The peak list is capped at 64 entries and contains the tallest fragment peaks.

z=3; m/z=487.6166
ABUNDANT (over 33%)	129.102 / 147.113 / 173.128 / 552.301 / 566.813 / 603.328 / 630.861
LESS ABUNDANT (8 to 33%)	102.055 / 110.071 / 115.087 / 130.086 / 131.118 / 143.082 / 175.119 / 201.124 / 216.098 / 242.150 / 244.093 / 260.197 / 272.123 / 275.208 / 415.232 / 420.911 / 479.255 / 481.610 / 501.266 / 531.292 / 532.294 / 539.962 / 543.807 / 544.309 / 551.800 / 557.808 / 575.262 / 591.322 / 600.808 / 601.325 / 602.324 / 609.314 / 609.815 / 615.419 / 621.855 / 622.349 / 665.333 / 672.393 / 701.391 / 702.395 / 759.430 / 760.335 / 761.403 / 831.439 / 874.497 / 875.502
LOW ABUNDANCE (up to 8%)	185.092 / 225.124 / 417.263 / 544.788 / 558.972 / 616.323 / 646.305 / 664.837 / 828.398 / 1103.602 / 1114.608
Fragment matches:
y1 147.113
y2 260.197
y5 615.419
y10 2+ 566.813
y11 2+ 630.861
y11 3+ 420.911
b2 201.124
b6 616.323
b10 2+ 544.788
b11 2+ 601.325
y1-H2O 129.102
y1-NH3 130.086
y10-H2O 1114.608
y10-H2O 2+ 557.808
y11-H2O 2+ 621.855
y11-NH3 2+ 622.349
b9-NH3 2+ 479.255
a2 173.128
p-H2O 3+ 481.610
immonium E 102.055
Plausible peptides: {"SIKGTETEKNLLK": "very strong"}
Precursor mass error: +2.3 ppm
Share of listed intensity explained: 47%
Species: Akkermansia muciniphila
Neutral mass: 1459.828 Da
Probably co-isolated: AAEVADVAAR, 2+, precursor 486.76. Ions: b2 143.082, y1 175.119, b3 272.123, y5 531.292, y6 602.324, y7 701.391

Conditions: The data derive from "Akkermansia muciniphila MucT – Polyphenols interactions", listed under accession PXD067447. Organism: Akkermansia muciniphila ATCC BAA-835. Conditions of this sample: strain: MucT (ATCC BAA-835); material: cells; medium: basal medium; treatment: vehicle control; time: 12 h. The sample was digested using trypsin. For these measurements the instrument was Orbitrap Exploris 480 and fragmentation was done by HCD.